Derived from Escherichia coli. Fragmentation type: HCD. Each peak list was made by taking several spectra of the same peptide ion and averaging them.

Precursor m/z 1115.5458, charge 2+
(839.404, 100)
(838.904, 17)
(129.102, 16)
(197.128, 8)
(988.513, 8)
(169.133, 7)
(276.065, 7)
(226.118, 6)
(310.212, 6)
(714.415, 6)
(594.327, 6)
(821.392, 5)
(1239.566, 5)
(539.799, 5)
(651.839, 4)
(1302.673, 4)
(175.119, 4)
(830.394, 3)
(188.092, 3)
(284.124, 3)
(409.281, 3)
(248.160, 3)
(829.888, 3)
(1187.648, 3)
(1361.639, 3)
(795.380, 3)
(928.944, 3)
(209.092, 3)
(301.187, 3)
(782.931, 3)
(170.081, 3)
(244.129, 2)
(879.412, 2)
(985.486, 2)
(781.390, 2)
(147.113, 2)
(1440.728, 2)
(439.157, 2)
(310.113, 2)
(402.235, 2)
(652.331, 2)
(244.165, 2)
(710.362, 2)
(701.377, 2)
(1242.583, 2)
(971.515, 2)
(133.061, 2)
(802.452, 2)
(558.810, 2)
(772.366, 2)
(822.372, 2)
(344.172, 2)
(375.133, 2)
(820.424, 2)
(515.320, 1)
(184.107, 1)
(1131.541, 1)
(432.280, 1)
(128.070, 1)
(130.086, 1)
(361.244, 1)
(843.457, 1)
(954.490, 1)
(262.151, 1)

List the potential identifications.
PVIVVDGSGM[Oxidation]QC[Carbamidomethyl]QEPANALTK [very high]

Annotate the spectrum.
y1 147.113; y2 248.160; y3 361.244; y4 432.280; y7 714.415; y8 843.457; y10 1131.541; b2 197.128; b3 310.212; b4 409.281; y1-H2O 129.102; y1-NH3 130.086; y9-NH3 954.490; a2 169.133

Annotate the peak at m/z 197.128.
m/z 197.128 represents b2, namely the first 2 residues (PV), charge 1+.

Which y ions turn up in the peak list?
y1, y2, y3, y4, y7, y8 and y10.